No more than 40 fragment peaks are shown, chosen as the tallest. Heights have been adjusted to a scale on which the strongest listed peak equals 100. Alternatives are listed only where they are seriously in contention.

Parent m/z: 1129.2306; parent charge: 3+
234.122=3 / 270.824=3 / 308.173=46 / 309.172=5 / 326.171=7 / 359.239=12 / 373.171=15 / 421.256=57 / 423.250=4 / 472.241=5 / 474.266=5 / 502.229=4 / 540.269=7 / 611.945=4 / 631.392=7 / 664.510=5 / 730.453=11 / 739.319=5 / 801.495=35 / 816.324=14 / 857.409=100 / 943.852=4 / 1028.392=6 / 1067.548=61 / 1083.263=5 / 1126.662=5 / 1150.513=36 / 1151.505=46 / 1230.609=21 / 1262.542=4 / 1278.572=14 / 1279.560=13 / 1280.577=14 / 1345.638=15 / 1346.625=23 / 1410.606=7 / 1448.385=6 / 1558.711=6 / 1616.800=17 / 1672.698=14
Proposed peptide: [+57.0215]-LHIPIVAPLDTNC[+57.0215]DPDLVDYPIPGNDDAIR (25%); else LH[+57.0215]IPIVAPLDTNC[+57.0215]DPDLVDYPIPGNDDAIR (15%)
The fragments leave the site open.
Annotated peaks (best match):
234.122=3 <unknown> / 270.824=3 <unknown> / 308.173=46 <b2> / 309.172=5 <unknown> / 326.171=7 <internal PLD> / 359.239=12 <y3> / 373.171=15 <unknown> / 421.256=57 <b3> / 423.250=4 <unknown> / 472.241=5 <unknown> / 474.266=5 <y4> / 502.229=4 <unknown> / 540.269=7 <internal PDLVD> / 611.945=4 <unknown> / 631.392=7 <b5> / 664.510=5 <unknown> / 730.453=11 <b6> / 739.319=5 <unknown> / 801.495=35 <b7> / 816.324=14 <unknown> / 857.409=100 <y8> / 943.852=4 <unknown> / 1028.392=6 <unknown> / 1067.548=61 <y10> / 1083.263=5 <unknown> / 1126.662=5 <b10> / 1150.513=36 <unknown> / 1151.505=46 <unknown> / 1230.609=21 <y11> / 1262.542=4 <unknown> / 1278.572=14 <unknown> / 1279.560=13 <unknown> / 1280.577=14 <unknown> / 1345.638=15 <y12> / 1346.625=23 <unknown> / 1410.606=7 <unknown> / 1448.385=6 <unknown> / 1558.711=6 <unknown> / 1616.800=17 <b14> / 1672.698=14 <unknown>

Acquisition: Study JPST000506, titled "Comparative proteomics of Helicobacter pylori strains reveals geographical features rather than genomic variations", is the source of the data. Recorded for this sample: organism: Helicobacter pylori. Digestion: trypsin.